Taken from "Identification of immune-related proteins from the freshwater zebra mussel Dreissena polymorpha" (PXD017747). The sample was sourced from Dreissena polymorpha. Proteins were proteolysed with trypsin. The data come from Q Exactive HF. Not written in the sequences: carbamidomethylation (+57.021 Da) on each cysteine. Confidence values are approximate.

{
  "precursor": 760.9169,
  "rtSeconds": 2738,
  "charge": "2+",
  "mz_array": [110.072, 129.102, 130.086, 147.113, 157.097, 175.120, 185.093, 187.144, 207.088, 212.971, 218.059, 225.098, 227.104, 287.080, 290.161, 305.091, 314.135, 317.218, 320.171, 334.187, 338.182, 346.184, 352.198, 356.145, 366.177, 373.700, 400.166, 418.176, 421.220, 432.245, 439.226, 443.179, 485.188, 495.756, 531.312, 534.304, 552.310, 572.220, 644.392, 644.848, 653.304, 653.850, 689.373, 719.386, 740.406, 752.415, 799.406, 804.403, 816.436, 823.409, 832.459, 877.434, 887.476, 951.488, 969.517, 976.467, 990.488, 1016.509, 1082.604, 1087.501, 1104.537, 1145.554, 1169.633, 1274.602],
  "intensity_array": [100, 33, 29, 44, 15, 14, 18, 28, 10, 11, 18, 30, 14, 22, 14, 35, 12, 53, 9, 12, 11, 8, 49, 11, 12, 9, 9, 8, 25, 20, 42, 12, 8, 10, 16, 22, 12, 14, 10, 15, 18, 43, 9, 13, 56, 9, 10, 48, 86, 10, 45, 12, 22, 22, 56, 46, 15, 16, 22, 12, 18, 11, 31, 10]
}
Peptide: TLHSIHGMIVDGLK
Confidence: 99%
Other candidates: none in contention
Elemental formula: C67H113N19O19S
Calculated mass: 1519.8181 Da
Mass error: +0.8 ppm
Bonds covered: 11 of 13
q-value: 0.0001
Protein match: Uncharacterized protein (DPMN_026951, A0A9D4LUD5)
Location: 285-298
Protein's organism: Dreissena polymorpha
Precursor neutral mass: 1519.819 Da
Order taken from the database: T1-L2, G12-L13
Assigned peaks:
110.072	imm H
969.517	y(9)
317.218	y(3)
352.198	b(3)
832.459	y(8)
147.113	y(1)
653.850	y(12)²⁺
439.226	b(4)
129.102	y(1)-H2O
1169.633	y(11)
225.098	int HS
130.086	y(1)-NH3
187.144	a(2)
421.220	b(4)-H2O
1082.604	y(10)
534.304	b(5)-H2O
432.245	y(4)
531.312	y(5)
644.848	y(12)-H2O²⁺
877.434	b(8)
552.310	b(5)
334.187	b(3)-H2O
338.182	int LHS
644.392	y(6)
207.088	int HS-H2O
373.700	b(7)²⁺
320.171	int LHS-H2O
689.373	b(6)
Further peaks fit a co-eluting peptide: SPEEEFPSGM[Oxidation]LQR/2 at m/z 761.85, with y(1) 175.120, b(2) 185.093, b(3) 314.135, b(4) 443.179, b(5) 572.220, y(7) 804.403